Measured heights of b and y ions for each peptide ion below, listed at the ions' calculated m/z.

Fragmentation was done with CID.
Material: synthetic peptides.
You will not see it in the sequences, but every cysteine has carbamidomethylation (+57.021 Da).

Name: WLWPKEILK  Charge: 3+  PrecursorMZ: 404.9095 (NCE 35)
(147.113, 5.55) (y(1)+)
(187.144, 1.21) (y(3)++)
(251.665, 1.97) (y(4)++)
(260.197, 4.34) (y(2)+)
(300.171, 11.54) (b(2)+)
(315.713, 8.44) (y(5)++)
(356.202, 3.85) (b(5)++)
(364.239, 63.57) (y(6)++)
(373.281, 6.85) (y(3)+)
(420.724, 0.60) (b(6)++)
(457.279, 36.67) (y(7)++)
(477.266, 0.68) (b(7)++)
(486.250, 3.89) (b(3)+)
(502.324, 24.37) (y(4)+)
(513.821, 100.00) (y(8)++)
(533.808, 28.32) (b(8)++)
(583.303, 2.34) (b(4)+)
(630.419, 0.60) (y(5)+)
(711.398, 0.95) (b(5)+)
(727.471, 6.77) (y(6)+)
(840.440, 0.25) (b(6)+)
(953.524, 1.59) (b(7)+)

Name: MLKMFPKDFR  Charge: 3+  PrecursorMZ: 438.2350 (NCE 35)
(175.119, 2.60) (y(1)+)
(187.117, 0.55) (b(3)++)
(219.111, 0.65) (y(3)++)
(245.132, 8.83) (b(2)+)
(283.158, 1.20) (y(4)++)
(322.187, 100.00) (y(2)+)
(326.171, 0.99) (b(5)++)
(331.685, 15.32) (y(5)++)
(373.227, 5.39) (b(3)+)
(374.698, 3.12) (b(6)++)
(405.219, 6.96) (y(6)++)
(437.214, 0.02) (y(3)+)
(438.745, 0.07) (b(7)++)
(470.739, 19.47) (y(7)++)
(496.259, 37.26) (b(8)++)
(504.267, 2.85) (b(4)+)
(534.787, 78.22) (y(8)++)
(565.309, 5.86) (y(4)+)
(569.793, 0.68) (b(9)++)
(591.329, 49.90) (y(9)++)
(651.336, 5.83) (b(5)+)
(662.362, 22.45) (y(5)+)
(748.388, 7.86) (b(6)+)
(809.430, 5.62) (y(6)+)
(876.483, 0.16) (b(7)+)
(940.471, 7.10) (y(7)+)
(991.510, 0.03) (b(8)+)
(1068.566, 0.06) (y(8)+)

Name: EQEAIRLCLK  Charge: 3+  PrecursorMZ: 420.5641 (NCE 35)
(147.113, 0.47) (y(1)+)
(258.108, 0.75) (b(2)+)
(260.197, 0.92) (y(2)+)
(267.159, 0.36) (y(4)++)
(345.210, 100.00) (y(5)++)
(364.190, 0.42) (b(6)++)
(387.151, 0.15) (b(3)+)
(401.752, 72.27) (y(6)++)
(420.228, 0.22) (y(3)+)
(420.732, 0.22) (b(7)++)
(437.271, 99.51) (y(7)++)
(501.792, 99.56) (y(8)++)
(533.312, 3.22) (y(4)+)
(557.290, 1.77) (b(9)++)
(565.821, 0.70) (y(9)++)
(571.272, 0.34) (b(5)+)
(689.413, 0.03) (y(5)+)
(727.373, 0.25) (b(6)+)
(1113.572, 0.03) (b(9)+)

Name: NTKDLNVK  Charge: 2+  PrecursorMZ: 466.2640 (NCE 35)
(147.113, 10.88) (y(1)+)
(216.098, 18.04) (b(2)+)
(230.114, 3.02) (b(4)++)
(237.158, 0.27) (y(4)++)
(246.181, 10.20) (y(2)+)
(286.656, 0.36) (b(5)++)
(294.671, 0.51) (y(5)++)
(344.193, 5.54) (b(3)+)
(358.719, 39.48) (y(6)++)
(360.224, 10.98) (y(3)+)
(393.211, 2.76) (b(7)++)
(409.243, 81.30) (y(7)++)
(459.220, 41.89) (b(4)+)
(473.308, 40.82) (y(4)+)
(572.304, 5.60) (b(5)+)
(588.335, 96.04) (y(5)+)
(686.347, 11.43) (b(6)+)
(716.430, 100.00) (y(6)+)
(785.415, 26.22) (b(7)+)
(817.478, 10.61) (y(7)+)